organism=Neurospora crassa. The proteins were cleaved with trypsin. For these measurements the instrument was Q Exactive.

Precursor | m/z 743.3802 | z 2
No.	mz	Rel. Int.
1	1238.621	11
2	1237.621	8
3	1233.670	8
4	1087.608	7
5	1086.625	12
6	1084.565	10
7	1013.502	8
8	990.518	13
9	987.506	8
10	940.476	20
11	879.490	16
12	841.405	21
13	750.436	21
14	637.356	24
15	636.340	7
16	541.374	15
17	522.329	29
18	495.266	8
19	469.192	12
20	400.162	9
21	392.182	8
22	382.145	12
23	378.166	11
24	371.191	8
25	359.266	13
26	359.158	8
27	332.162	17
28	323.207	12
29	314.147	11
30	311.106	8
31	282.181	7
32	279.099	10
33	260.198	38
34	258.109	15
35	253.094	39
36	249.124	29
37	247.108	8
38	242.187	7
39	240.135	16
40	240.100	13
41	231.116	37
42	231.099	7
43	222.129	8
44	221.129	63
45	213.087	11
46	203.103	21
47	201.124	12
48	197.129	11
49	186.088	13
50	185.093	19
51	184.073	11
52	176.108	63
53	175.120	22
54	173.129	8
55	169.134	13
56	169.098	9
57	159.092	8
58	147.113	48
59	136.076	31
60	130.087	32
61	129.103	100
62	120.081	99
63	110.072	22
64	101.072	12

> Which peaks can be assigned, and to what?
{"101.072": "immonium Q", "120.081": "immonium F", "129.103": "y(1)-H2O", "130.087": "y(1)-NH3", "136.076": "immonium Y", "147.113": "y(1)", "185.093": "int(TT-H2O)", "203.103": "int(TT)", "213.087": "int(TE-H2O)", "221.129": "a(2)", "231.099": "int(TE)", "231.116": "b(2)-H2O", "240.100": "int(EQ-H2O)", "242.187": "y(2)-H2O", "249.124": "b(2)", "258.109": "int(EQ)", "260.198": "y(2)", "279.099": "int(DY)", "332.162": "b(3)-H2O", "359.158": "int(TEQ)", "359.266": "y(3)", "371.191": "int(QEI)", "378.166": "int(DYV)", "392.182": "int(IDY)", "495.266": "y(8)-H2O 2+", "522.329": "y(4)", "637.356": "y(5)", "750.436": "y(6)", "879.490": "y(7)", "990.518": "y(8)-NH3"}

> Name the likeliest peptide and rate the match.
FTTEQEIDYVLK (prob. 0.99)

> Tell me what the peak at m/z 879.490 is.
m/z 879.490: y(7), the last 7 residues (EIDYVLK), charge 1+.

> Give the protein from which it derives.
cysteine desulfurase (NCU04636, Q1K6H7), residues 461 to 472.

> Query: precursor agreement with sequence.
The deviation from the calculated m/z of 743.3772 is +4.0 ppm.